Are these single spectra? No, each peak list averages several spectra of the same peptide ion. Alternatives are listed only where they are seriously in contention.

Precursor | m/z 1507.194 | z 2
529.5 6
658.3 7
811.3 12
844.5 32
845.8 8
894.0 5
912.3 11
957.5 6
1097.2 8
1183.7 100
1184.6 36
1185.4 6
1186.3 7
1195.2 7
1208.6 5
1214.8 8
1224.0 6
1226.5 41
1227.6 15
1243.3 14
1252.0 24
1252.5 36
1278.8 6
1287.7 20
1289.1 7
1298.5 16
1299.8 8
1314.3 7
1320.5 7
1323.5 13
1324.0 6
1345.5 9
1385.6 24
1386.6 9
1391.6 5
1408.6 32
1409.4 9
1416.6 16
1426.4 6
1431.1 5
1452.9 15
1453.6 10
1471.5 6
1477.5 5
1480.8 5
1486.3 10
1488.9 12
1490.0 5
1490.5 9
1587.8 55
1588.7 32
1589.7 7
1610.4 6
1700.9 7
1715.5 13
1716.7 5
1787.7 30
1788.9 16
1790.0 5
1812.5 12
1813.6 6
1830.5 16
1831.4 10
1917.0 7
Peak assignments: 529.5 is y4, 658.3 is y5, 844.5 is y6, 957.5 is y7, 1183.7 is y9, 1298.5 is y10, 1385.6 is y11, 1587.8 is y13, 1700.9 is y14, 1787.7 is y15, 1917.0 is y16, 1195.2 is y20++, 1252.5 is y22++, 1287.7 is y23++, 1323.5 is y24++, 1416.6 is y26++, 811.3 is b9, 912.3 is b10, 1097.2 is b12, 1226.5 is b13, 1426.4 is b15, 1715.5 is b18, 1830.5 is b19, 1208.6 is b13-H2O, 1408.6 is b15-H2O, 1610.4 is b17-H2O, 1812.5 is b19-H2O, 1184.6 is y9 13C, 1227.6 is b13 13C, 1386.6 is y11 13C, 1409.4 is b15-H2O 13C, 1588.7 is y13 13C, 1716.7 is b18 13C, 1831.4 is b19 13C
Peptide call: Q[Gln->pyro-Glu]AGEAAGGWTGQESLSDSDPEIWELLQR (0.99)
Mods: cyclisation to pyroglutamate on Q1
Share of listed intensity explained: 73%
Bonds covered: 18 of 27

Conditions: Material from Rattus norvegicus was analysed. The data were collected using CID fragmentation. Low-resolution MS/MS; allow 0.5 m/z on fragment masses.